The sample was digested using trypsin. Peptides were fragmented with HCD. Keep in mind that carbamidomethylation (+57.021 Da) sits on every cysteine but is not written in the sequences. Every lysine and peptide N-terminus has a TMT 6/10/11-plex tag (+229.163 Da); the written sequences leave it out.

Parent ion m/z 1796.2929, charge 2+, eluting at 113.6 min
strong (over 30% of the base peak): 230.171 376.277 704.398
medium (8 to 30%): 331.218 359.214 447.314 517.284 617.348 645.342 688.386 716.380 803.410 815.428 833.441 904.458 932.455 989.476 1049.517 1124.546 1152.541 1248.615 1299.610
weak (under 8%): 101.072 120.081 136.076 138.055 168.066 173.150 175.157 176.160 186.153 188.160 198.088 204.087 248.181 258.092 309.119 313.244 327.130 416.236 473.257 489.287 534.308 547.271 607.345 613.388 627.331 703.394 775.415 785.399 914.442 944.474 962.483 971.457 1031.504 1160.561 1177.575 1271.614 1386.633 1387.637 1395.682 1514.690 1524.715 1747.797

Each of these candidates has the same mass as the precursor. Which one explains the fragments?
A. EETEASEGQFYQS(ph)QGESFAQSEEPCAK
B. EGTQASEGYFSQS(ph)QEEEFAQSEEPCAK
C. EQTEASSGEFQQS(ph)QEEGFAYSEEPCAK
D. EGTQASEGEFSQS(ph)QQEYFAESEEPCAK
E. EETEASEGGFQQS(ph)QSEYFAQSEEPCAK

Best fit: B
For the b and y ions, the match counts are 11 for A, 23 for B, 8 for C, 15 for D and 11 for E.

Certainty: 0.95
Ions assigned: 101.072 is Imm-Q, 120.081 is Imm-F, 136.076 is Imm-Y, 230.171 is cleaved tag, 258.092 is internal PC, 331.218 is a1, 359.214 is b1, 376.277 is y1, 416.236 is b2, 447.314 is y2, 489.287 is a3, 517.284 is b3, 607.345 is y3, 617.348 is a4, 627.331 is b4-18, 645.342 is b4, 688.386 is a5, 704.398 is y4, 716.380 is b5, 775.415 is a6, 785.399 is b6-18, 803.410 is b6, 815.428 is y5-18, 833.441 is y5, 904.458 is a7, 914.442 is b7-18, 932.455 is b7, 944.474 is y6-18, 962.483 is y6, 971.457 is b8-18, 989.476 is b8, 1031.504 is y7-18, 1049.517 is y7, 1124.546 is a9, 1152.541 is b9, 1177.575 is y8, 1248.615 is y9, 1271.614 is a10, 1299.610 is b10, 1386.633 is b11, 1387.637 is b11 13C, 1395.682 is y10, 1514.690 is b12, 1524.715 is y11